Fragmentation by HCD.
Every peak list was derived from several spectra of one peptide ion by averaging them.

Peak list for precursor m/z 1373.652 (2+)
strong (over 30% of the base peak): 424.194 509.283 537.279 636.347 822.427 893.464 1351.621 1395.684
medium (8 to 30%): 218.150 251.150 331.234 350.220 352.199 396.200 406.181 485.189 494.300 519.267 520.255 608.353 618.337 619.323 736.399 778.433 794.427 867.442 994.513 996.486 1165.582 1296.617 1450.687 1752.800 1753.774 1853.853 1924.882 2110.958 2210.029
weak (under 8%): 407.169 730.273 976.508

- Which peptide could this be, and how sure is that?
  NATHLVWATGGGMVPEEEMNQYLAK (confidence 0.99)

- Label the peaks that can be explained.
  b5 (537.28) | b6 (636.35) | y11 (1351.62) | b4 (424.19) | b8 (893.46) | b14 (1395.68) | a5 (509.28) | b7 (822.43) | b4-H2O (406.18) | y19 (2110.96) | b13 (1296.62) | b6-NH3 (619.32) | a6 (608.35) | y18 (1924.88) | y16 (1752.80) | y17 (1853.85) | y4 (494.30) | b5-NH3 (520.26) | int. HL (251.15) | b9 (994.51) | y6 (736.40) | b6-H2O (618.34) | int. PEEE (485.19) | y3 (331.23) | y7 (867.44) | y8 (996.49) | b5-H2O (519.27) | y2 (218.15) | a7 (794.43) | int. THL (352.20) | y12 (1450.69) | a4 (396.20) | y20 (2210.03) | b12 (1165.58) | int. HLV (350.22) | b4-NH3 (407.17) | int. PEEEMN (730.27) | b9-H2O (976.51)